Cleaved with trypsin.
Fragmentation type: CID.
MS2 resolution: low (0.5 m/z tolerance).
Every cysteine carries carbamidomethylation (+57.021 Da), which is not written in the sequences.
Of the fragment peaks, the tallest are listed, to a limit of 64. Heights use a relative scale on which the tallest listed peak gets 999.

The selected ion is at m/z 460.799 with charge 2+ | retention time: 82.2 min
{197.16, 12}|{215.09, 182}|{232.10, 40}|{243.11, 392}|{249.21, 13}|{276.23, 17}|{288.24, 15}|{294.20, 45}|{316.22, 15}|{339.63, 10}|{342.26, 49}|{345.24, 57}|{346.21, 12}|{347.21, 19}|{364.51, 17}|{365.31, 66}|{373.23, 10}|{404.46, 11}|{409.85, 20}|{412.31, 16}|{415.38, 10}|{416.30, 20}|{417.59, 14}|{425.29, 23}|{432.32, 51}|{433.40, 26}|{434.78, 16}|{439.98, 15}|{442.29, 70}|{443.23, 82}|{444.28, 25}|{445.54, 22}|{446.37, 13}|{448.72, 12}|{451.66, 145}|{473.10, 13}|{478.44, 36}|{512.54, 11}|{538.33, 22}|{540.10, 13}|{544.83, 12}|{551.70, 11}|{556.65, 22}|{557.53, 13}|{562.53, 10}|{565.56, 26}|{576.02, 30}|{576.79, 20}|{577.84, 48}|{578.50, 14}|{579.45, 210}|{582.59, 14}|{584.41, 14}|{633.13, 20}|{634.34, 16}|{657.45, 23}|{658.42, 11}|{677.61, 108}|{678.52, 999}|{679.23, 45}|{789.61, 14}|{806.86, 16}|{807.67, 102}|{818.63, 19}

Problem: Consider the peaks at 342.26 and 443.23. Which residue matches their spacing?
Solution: Measured gap 100.97 versus residue mass 101.05: a match to threonine (T).

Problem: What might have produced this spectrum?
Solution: IEVTIPLK(+8)
How sure: confident, 99%

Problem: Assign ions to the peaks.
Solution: 215.09: a2, 243.11: b2, 342.26: b3, 365.31: y3, 425.29: b4-H2O, 443.23: b4, 444.28: b4 iso1, 451.66: parent-H2O 2+, 478.44: y4, 538.33: b5-H2O, 579.45: y5, 678.52: y6, 807.67: y7

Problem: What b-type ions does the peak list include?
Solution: b2, b3 and b4.

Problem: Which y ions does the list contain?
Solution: y3, y4, y5, y6 and y7.

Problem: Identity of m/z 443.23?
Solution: Ion: b4. m/z: 443.23. Corresponds to the first 4 residues (IEVT), charge 1+.

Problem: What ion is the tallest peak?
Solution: The peak at m/z 678.52 is the ion y6, which here means the last 6 residues (VTIPLK), charge 1+.